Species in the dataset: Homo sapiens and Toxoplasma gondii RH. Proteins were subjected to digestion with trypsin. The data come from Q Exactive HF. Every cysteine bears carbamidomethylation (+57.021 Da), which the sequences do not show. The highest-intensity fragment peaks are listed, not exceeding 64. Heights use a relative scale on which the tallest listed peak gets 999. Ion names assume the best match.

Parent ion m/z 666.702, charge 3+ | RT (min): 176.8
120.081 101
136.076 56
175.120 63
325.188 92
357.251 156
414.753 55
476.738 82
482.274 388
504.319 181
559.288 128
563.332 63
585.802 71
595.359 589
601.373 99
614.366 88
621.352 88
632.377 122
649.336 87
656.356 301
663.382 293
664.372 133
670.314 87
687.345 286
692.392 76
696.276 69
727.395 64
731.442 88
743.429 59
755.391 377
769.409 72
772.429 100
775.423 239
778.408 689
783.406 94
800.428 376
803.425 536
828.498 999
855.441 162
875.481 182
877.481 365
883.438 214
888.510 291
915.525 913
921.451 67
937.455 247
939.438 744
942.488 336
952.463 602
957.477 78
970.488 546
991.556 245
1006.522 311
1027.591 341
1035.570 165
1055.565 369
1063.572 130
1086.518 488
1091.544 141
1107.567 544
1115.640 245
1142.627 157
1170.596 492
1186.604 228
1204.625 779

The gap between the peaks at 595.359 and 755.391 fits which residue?
The spacing of 160.032 matches cysteine (C) with carbamidomethylation, whose residue mass is 160.031.

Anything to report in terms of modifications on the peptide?
No, nothing to report.

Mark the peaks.
* 357.251 = y3
* 504.319 = y4
* 632.377 = y5
* 731.442 = y6
* 828.498 = y7
* 414.753 = y7++
* 915.525 = y8
* 1115.640 = y10
* 482.274 = b4
* 595.359 = b5
* 755.391 = b6
* 883.438 = b7
* 970.488 = b8
* 1170.596 = b10
* 585.802 = b10++
* 952.463 = b8-H2O
* 476.738 = b8-H2O++
* 727.395 = a6
* 942.488 = a8
* 325.188 = int PVQ
* 120.081 = imm F

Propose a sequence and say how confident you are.
RVPEICQSLSPVQFPIK, 99%

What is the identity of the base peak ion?
What appears at m/z 828.498 is y7, namely the last 7 residues (PVQFPIK), charge 1+.